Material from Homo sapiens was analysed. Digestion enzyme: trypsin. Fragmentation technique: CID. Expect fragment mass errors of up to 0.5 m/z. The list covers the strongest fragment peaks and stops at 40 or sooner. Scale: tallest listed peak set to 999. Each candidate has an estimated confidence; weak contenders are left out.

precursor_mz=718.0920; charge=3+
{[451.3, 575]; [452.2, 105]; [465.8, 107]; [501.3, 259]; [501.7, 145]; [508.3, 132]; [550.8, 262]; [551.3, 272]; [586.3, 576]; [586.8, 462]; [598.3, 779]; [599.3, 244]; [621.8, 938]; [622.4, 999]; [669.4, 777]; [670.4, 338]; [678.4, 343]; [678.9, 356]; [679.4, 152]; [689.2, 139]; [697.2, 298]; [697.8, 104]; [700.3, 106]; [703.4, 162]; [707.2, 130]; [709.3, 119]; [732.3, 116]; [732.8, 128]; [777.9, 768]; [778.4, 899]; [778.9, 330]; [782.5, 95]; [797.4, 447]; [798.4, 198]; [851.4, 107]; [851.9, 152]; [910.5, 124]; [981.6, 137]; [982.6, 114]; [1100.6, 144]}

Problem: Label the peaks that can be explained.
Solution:
b11++: 621.8
b14++: 778.4
y2: 598.3
y3: 669.4
b10++: 586.3
y1: 451.3
y4: 797.4
b12++: 678.9
y3 iso1: 670.4
b9++: 551.3
b8++: 501.3
y2 iso1: 599.3
y4 iso1: 798.4
b9: 1100.6
y6: 981.6
y5: 910.5
b15++: 851.4
y1 iso1: 452.2
y12++: 697.8

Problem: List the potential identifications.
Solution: (+304.21)-IIVEGGGAVAALQAM(+15.99)K(+304.21)
Assignment confidence: 99%

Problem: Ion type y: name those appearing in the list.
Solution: y1, y2, y3, y4, y5, y6 and y12.

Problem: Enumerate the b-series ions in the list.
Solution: b8, b9, b10, b11, b12, b14 and b15.

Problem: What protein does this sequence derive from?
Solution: Armadillo repeat-containing protein 6 (ARMC6, Q6NXE6), residues 407 to 422.